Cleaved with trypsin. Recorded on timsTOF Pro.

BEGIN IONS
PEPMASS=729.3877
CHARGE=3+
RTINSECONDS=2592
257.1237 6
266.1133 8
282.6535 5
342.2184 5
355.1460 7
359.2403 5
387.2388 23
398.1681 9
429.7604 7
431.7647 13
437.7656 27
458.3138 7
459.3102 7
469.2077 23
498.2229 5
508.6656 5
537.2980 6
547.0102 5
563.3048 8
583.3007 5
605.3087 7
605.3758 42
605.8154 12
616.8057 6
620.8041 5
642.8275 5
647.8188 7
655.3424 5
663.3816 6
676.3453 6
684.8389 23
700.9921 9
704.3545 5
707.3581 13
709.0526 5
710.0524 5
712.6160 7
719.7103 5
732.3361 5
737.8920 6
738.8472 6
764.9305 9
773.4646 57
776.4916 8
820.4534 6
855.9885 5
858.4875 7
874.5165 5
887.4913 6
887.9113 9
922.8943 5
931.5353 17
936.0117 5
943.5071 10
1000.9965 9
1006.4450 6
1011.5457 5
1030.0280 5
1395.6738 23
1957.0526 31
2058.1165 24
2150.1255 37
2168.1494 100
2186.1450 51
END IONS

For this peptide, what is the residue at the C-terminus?
R, arginine.

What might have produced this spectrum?
QTANALLHYGWGTPAFVLAR (0.99)

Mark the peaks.
359.2403 is y3, 458.3138 is y4, 605.3758 is y5, 773.4646 is y7, 387.2388 is y7^2, 874.5165 is y8, 437.7656 is y8^2, 931.5353 is y9, 737.8920 is y13^2, 943.5071 is y17^2, 1957.0526 is y18, 2058.1165 is y19, 707.3581 is b13^2, 342.2184 is y3-NH3, 398.1681 is b4-NH3, 469.2077 is b5-NH3, 647.8188 is b12-H2O^2, 1395.6738 is b13-H2O, 257.1237 is internal-ANA

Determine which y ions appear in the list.
y3, y4, y5, y7, y8, y9, y13, y17, y18 and y19.

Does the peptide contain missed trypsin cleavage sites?
None were missed.